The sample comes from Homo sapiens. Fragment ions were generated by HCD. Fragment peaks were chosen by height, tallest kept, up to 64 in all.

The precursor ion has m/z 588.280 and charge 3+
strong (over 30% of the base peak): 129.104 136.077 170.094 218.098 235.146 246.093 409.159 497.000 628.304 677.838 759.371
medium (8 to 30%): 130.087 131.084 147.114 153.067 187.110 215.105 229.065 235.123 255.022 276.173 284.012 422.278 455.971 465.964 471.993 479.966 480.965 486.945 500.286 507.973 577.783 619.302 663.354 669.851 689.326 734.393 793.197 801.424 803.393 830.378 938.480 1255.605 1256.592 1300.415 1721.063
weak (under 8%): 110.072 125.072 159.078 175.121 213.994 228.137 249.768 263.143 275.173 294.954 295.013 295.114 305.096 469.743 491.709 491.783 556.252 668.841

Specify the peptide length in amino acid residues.
14 residues long.

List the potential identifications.
NMYVTSEHTYDFKK
Certainty: firm, 99%

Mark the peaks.
110.072 (H immonium); 129.104 (y1-H2O); 130.087 (y1-NH3); 136.077 (Y immonium); 147.114 (y1); 218.098 (a2); 229.065 (b2-NH3); 235.146 (int YV-CO); 246.093 (b2); 263.143 (int YV); 276.173 (int FK); 295.114 (int MY); 409.159 (b3); 422.278 (y3); 469.743 (y7^2); 577.783 (y9^2); 619.302 (y10-H2O^2); 628.304 (y10^2); 668.841 (y11-H2O^2); 677.838 (y11^2); 759.371 (y12^2); 801.424 (y6); 938.480 (y7); 1255.605 (y10)